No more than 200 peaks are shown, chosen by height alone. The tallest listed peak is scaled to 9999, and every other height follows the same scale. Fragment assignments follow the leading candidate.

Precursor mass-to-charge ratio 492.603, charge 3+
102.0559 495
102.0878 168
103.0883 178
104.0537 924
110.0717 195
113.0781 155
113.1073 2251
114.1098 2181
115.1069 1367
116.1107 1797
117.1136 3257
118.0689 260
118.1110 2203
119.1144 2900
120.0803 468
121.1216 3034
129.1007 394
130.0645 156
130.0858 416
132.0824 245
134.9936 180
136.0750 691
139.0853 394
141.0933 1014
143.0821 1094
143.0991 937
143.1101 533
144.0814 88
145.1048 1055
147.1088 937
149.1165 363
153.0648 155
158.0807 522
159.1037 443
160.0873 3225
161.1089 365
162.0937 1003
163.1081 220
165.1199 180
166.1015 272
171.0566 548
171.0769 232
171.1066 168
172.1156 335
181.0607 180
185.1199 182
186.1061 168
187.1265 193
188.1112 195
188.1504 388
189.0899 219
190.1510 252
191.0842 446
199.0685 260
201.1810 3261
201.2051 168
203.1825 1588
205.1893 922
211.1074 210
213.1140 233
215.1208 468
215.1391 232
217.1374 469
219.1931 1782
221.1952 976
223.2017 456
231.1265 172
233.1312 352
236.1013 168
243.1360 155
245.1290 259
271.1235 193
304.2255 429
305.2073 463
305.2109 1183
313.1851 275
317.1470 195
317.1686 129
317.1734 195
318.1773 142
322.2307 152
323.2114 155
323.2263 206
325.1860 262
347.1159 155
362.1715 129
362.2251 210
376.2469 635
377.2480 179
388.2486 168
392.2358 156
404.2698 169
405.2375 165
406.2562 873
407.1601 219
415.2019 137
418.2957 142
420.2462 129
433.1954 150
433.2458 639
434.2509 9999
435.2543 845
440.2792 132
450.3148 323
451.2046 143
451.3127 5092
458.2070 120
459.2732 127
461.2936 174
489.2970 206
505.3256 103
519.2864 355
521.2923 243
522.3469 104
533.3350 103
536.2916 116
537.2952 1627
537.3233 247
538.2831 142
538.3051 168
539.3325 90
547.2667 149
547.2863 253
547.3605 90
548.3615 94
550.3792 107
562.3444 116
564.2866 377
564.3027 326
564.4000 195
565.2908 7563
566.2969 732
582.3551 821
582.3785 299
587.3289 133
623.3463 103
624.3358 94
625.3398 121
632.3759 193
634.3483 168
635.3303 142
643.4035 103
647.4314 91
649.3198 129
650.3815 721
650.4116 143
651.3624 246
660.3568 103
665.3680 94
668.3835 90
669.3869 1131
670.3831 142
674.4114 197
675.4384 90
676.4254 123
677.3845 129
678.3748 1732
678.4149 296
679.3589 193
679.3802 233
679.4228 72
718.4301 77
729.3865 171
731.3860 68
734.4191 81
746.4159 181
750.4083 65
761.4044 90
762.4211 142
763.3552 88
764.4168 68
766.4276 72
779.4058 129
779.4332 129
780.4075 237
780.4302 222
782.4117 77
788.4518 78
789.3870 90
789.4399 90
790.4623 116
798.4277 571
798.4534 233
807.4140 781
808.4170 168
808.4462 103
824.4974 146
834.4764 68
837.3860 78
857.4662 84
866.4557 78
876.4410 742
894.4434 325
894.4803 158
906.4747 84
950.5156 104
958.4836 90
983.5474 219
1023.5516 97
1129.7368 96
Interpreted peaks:
ion	m/z
y1 +K(itraq8)	451.3127
y2 +M	582.3551
y3 +S	669.3869
y4 +E	798.4277
b1 +(itraq8)-E	434.2509
b2 +M	565.2908
b3 +I	678.3748
b4 +E	807.4140
b5 +S	894.4434
y4-H2O	780.4075
y5-NH3	894.4803
b2-H2O	547.2863
b3-H2O	660.3568
b5-H2O	876.4410
a1	406.2562
a2	537.2952
a3	650.3815
a5	866.4557
internal MI	245.1290
imm M	104.0537
intact tag	305.2109
reporter	113.1073
reporter	114.1098
reporter	115.1069
reporter	116.1107
reporter	117.1136
reporter	118.1110
reporter	119.1144
reporter	121.1216
b1 13C	435.2543
b2 13C	566.2969
b3 13C	679.3802
b4 13C	808.4170
Candidate: (itraq8)-EMIESMK(itraq8)
Probability: 99%
Formula: C49[13C]14H110N14[15N]2O19S2 | Explained intensity: 53% | Bonds covered: 6 of 6 | Species: Mus musculus | Measured neutral mass: 1474.787 Da

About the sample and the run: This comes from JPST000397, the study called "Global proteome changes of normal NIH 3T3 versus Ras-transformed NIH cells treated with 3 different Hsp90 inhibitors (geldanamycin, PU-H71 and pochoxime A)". The sample originates from Mus musculus. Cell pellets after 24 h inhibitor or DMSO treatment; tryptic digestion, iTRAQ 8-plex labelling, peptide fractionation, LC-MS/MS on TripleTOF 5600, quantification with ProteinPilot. The sample: material: cultured fibroblast cells; time: 24 h treatment; medium: DMEM with 10% fetal bovine serum; mixed in run: normal NIH-3T3 and Ras-transformed NIH-3T3 cells treated with vehicle (DMSO), geldanamycin, PU-H71 or pochoxime A. The peptides result from digestion with trypsin. Analysis was carried out on TripleTOF 5600.